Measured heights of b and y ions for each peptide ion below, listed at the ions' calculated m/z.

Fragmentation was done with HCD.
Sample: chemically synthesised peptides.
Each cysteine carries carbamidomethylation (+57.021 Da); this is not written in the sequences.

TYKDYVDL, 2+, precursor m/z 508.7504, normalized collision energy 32
915.446 <5> = y7, 885.399 <28> = b7,
770.372 <28> = b6, 752.383 <42> = y6,
671.304 <57> = b5, 624.288 <4> = y5,
508.240 <39> = b4, 443.203 <3> = b7^2,
393.213 <7> = b3, 265.118 <16> = b2,
247.129 <100> = y2, 132.102 <94> = y1

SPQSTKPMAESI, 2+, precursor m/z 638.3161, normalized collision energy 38
1144.530 <3> = b11, 1091.540 <5> = y10,
1057.498 <6> = b10, 963.482 <15> = y9,
928.456 <9> = b9, 876.450 <5> = y8,
857.419 <7> = b8, 775.402 <12> = y7,
647.307 <60> = y6, 594.800 <3> = y11^2,
501.230 <8> = b5, 482.244 <3> = y9^2,
464.731 <3> = b9^2, 419.214 <4> = y4,
400.183 <16> = b4, 313.151 <31> = b3,
219.134 <100> = y2, 185.092 <50> = b2,
132.102 <71> = y1

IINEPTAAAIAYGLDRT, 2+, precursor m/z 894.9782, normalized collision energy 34
1675.865 <1> = y16, 1562.781 <16> = y15,
1448.738 <9> = y14, 1319.695 <100> = y13,
1222.643 <13> = y12, 1121.595 <17> = y11,
1050.558 <29> = y10, 979.521 <30> = y9,
908.484 <23> = y8, 881.473 <1> = b9,
810.436 <1> = b8, 795.400 <37> = y7,
739.398 <1> = b7, 724.362 <19> = y6,
660.351 <4> = y13^2, 567.314 <1> = b5,
561.301 <18> = y11^2, 561.299 <18> = y5,
504.278 <2> = y4, 470.261 <8> = b4,
391.194 <4> = y3, 341.218 <37> = b3,
276.167 <26> = y2, 227.175 <34> = b2